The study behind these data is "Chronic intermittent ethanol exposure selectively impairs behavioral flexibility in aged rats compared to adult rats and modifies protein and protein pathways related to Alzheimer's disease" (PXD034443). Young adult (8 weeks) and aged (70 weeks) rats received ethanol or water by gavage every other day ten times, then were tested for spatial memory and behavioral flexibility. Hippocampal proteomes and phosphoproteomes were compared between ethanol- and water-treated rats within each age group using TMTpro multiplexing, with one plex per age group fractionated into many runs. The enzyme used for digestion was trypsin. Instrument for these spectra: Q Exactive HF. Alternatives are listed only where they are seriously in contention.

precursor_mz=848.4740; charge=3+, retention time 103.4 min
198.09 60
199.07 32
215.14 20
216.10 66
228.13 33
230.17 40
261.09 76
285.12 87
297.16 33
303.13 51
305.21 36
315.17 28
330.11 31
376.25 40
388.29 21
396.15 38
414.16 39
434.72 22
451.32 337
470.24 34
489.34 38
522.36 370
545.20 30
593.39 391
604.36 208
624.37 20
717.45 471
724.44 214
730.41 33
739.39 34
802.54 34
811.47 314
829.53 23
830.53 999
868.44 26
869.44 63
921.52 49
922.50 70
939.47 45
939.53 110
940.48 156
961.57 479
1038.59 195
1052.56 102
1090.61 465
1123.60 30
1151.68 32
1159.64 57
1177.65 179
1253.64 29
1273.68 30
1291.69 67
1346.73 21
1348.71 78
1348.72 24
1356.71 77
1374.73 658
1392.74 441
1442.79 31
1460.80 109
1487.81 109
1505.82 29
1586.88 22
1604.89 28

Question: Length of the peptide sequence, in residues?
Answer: Its length is 18 residues.

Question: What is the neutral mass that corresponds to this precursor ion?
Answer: It is 2542.400 Da, since (m/z − 1.00728) × 3 gives that value.

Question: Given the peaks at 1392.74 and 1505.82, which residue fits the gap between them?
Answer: Delta = 113.08; match: leucine or isoleucine (L/I) (residue mass 113.08).

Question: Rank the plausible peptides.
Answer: (+304.21)-ALDLLMESNTIVQSMAAK(+304.21) [high]

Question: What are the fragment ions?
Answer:
451.32,y1
522.36,y2
593.39,y3
724.44,y4
811.47,y5
939.53,y6
1038.59,y7
1151.68,y8
376.25,b1
489.34,b2
604.36,b3
717.45,b4
830.53,b5
961.57,b6
1090.61,b7
1177.65,b8
1291.69,b9
1392.74,b10
1505.82,b11
1604.89,b12
921.52,y6-H2O
922.50,y6-NH3
1159.64,b8-H2O
1273.68,b9-H2O
1374.73,b10-H2O
1487.81,b11-H2O
1586.88,b12-H2O
802.54,a5
198.09,internal-NT-H2O
215.14,internal-TI
216.10,internal-NT
228.13,internal-VQ
261.09,internal-ME
285.12,internal-SNT-H2O
297.16,internal-VQS-H2O
303.13,internal-SNT
315.17,internal-VQS
305.21,tag ion

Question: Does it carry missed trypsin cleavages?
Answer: Zero missed sites.

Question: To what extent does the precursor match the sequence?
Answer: Computed m/z 848.4738, giving +0.2 ppm error.